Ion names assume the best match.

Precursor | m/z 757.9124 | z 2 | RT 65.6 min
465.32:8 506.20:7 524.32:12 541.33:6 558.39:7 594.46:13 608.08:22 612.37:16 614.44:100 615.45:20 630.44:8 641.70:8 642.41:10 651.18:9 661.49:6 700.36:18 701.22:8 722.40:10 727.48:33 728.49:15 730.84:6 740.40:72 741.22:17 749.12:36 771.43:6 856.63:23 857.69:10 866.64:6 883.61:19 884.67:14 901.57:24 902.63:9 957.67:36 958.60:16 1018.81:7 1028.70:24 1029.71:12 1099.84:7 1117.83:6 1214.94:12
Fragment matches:
614.44  y5
727.48  y6
856.63  y7
957.67  y8
1028.70  y9
1099.84  y10
651.18  y12^2
558.39  b6
901.57  b9
541.33  b6-NH3
642.41  b7-NH3
771.43  b8-NH3
883.61  b9-H2O
749.12  p-H2O^2
615.45  y5 iso1
728.49  y6 iso1
857.69  y7 iso1
884.67  b9-H2O iso1
902.63  b9 iso1
958.60  y8 iso1
1029.71  y9 iso1
Potential peptides:
  ITSNAATELPLTQR	0.99
Modified residues: none | Chemical formula: C64H111N19O23 | Theoretical neutral mass: 1513.8100 Da | Matched intensity: 62% | Bonds covered: 7 of 13 | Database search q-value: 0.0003 | From protein: Urease subunit alpha (ureC, A6QJD0) | Protein's organism: Staphylococcus aureus | Precursor neutral mass: 1513.810 Da

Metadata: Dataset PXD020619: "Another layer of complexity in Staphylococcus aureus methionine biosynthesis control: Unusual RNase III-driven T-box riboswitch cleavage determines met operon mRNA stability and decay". Species of origin: Staphylococcus aureus subsp. aureus str. Newman. Glass-bead lysis, TCEP reduction, iodoacetamide alkylation, tryptic in-solution digest, C18 ZipTip desalting; nanoLC (20 cm C18, 180 min acetonitrile gradient) on Orbitrap Elite/Velos Pro, full scan at 60,000 resolution, top-20 CID MS/MS in ion trap. Protease for the digest: trypsin. MS/MS fragmentation: CID. Fragment m/z values are accurate only to about 0.5.